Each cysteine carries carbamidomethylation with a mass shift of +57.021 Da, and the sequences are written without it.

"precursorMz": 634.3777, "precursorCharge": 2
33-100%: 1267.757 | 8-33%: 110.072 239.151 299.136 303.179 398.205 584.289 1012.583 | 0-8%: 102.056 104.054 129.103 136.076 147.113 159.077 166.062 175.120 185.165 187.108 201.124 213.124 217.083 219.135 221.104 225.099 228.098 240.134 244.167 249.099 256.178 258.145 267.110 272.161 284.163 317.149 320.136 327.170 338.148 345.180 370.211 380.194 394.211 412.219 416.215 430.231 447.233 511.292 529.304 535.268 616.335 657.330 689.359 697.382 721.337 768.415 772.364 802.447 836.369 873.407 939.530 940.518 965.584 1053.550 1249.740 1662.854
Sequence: VRPLLAVSEQR - 99%
Explained intensity: 47%; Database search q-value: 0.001; Measured neutral mass: 1266.741 Da; Cleavage: one end was not made by the enzyme
Annotated peaks: 102.06 imm(E); 175.12 y(1); 239.15 b(2)-NH3; 256.18 b(2); 303.18 y(2); 345.18 y(6)++; 689.36 y(6); 802.45 y(7); 965.58 b(9); 1012.58 y(9); 1267.76 precursor

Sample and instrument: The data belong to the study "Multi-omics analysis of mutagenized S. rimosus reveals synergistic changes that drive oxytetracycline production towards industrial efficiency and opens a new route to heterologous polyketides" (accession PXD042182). This sample is of Streptomyces rimosus subsp. rimosus origin. Conditions of this sample: material: cells. The peptides result from digestion with trypsin. MS used: Q Exactive HF. The peak lists were processed by MaxQuant, which moves fragments of known charge to their 1+ m/z.